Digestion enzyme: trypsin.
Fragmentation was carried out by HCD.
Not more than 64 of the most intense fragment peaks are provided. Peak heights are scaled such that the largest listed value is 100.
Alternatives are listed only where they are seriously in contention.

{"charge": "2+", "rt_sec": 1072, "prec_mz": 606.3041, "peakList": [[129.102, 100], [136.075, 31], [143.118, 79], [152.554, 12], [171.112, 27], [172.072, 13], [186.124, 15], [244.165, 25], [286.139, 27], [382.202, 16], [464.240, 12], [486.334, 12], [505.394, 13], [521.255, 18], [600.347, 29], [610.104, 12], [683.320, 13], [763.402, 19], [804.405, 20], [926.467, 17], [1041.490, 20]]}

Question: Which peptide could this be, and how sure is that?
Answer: GLDYYKNNPK - 99%

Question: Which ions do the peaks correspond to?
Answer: y2 at 244.165, y5 at 600.347, y6 at 763.402, y6++ at 382.202, y7 at 926.467, y8 at 1041.490, y8++ at 521.255, b2 at 171.112, b3 at 286.139, y1-H2O at 129.102, a2 at 143.118, Y immonium at 136.075

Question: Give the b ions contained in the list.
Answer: b2 and b3.

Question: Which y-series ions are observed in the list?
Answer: y2, y5, y6, y7 and y8.

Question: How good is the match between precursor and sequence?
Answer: Calc. m/z 606.3064, error -3.8 ppm.